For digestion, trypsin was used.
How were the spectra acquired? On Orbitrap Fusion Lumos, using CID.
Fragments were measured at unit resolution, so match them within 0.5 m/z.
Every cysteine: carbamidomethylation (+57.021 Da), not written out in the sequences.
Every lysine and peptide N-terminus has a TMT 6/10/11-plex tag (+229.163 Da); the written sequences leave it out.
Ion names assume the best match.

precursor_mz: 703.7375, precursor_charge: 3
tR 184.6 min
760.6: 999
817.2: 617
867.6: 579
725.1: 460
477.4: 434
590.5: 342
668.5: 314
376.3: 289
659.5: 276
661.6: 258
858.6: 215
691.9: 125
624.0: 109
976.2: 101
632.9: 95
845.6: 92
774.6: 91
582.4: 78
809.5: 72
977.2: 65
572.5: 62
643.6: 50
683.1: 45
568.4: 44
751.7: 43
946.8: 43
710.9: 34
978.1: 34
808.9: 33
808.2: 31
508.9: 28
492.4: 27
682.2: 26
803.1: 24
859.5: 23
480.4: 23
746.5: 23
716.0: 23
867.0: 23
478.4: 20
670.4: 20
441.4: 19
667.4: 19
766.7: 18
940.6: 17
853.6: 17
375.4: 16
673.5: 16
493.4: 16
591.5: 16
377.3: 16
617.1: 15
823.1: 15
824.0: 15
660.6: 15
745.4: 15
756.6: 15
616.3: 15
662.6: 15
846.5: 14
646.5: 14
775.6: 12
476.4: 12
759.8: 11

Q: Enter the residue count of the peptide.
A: Peptide length = 15 residues.

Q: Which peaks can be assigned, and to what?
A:
- 376.3: y1
- 477.4: y2
- 590.5: y3
- 661.6: y4
- 774.6: y5
- 845.6: y6
- 946.8: y7
- 480.4: b6++
- 508.9: b7++
- 582.4: b8++
- 668.5: b10++
- 725.1: b11++
- 760.6: b12++
- 817.2: b13++
- 867.6: b14++
- 572.5: y3-H2O
- 643.6: y4-H2O
- 659.5: b10-H2O++
- 716.0: b11-H2O++
- 858.6: b14-H2O++
- 624.0: b9-H2O++ or y10-H2O++
- 632.9: b9++ or y10++
- 377.3: y1 isotope
- 478.4: y2 isotope
- 591.5: y3 isotope
- 662.6: y4 isotope
- 775.6: y5 isotope
- 846.5: y6 isotope

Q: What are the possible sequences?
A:
  YAHMINGFTALALTK [near certain]

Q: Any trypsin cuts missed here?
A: No missed sites.

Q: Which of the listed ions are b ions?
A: b6, b7, b8, b10, b11, b12, b13 and b14.

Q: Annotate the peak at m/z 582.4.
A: m/z 582.4 is identified as b8++, representing the first 8 residues (YAHMINGF), charge 2+.

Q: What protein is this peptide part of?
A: Adenylosuccinate synthetase isozyme 2 (ADSS2, P30520), residues 348 to 362.